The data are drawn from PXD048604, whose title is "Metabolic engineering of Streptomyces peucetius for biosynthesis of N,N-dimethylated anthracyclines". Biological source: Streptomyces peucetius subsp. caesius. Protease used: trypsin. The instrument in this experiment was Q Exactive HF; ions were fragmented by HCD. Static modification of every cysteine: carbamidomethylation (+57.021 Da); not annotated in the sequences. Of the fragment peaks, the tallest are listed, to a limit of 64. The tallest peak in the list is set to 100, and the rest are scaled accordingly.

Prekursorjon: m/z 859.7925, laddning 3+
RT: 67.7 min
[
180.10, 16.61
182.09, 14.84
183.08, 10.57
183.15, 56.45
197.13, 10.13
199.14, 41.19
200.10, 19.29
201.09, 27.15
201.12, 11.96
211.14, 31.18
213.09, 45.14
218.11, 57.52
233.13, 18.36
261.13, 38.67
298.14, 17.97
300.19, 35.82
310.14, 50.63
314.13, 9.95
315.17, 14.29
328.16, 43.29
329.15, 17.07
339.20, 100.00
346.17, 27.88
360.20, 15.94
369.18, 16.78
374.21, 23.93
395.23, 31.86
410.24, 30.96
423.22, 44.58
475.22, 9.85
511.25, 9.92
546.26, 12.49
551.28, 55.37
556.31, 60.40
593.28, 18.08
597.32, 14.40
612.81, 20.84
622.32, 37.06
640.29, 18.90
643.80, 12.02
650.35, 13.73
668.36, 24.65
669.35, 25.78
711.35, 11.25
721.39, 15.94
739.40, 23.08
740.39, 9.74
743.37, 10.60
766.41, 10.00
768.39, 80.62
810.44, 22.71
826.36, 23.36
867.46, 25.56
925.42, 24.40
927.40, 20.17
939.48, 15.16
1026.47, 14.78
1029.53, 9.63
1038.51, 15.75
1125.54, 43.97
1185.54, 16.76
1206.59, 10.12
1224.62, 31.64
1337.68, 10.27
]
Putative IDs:
#1 VVTPAEAAAEADVIM[Oxidation]ILVPDPIQAQ (high)
Chemical formula: C114H189N27O38S
Precursor mass error: +5.8 ppm
Share of listed intensity explained: 65%
Backbone bonds with an ion: 15 of 24
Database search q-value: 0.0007
Species: Streptomyces peucetius
Measured neutral mass: 2576.356 Da
Specificity: one end was not made by the enzyme
Order not fixed by the main ion series: P4-E6, A11-D12, M15-L17, P19-D20, P21-I22, A24-Q25
Annotation: 199.14 [b2], 200.10 [y2-H2O], 201.09 [y2-NH3], 218.11 [y2], 298.14 [int(PAE)], 300.19 [b3], 310.14 [int(PDP)], 328.16 [y3-H2O], 329.15 [y3-NH3], 339.20 [int(PIQ)], 346.17 [y3], 360.20 [int(VIM[Oxidation])], 369.18 [int(PAEA)], 374.21 [int(IM[Oxidation]I)], 410.24 [int(PIQA)], 423.22 [int(PDPI)], 475.22 [int(DVIM[Oxidation])], 511.25 [int(PAEAAA)], 551.28 [int(PDPIQ)], 556.31 [y5], 597.32 [b6], 622.32 [int(PDPIQA)], 650.35 [b7-H2O], 668.36 [b7], 721.39 [b8-H2O], 739.40 [b8], 768.39 [y7], 810.44 [b9], 867.46 [y8], 939.48 [b10], 1125.54 [b12], 1206.59 [b13-H2O], 1224.62 [b13], 1337.68 [b14]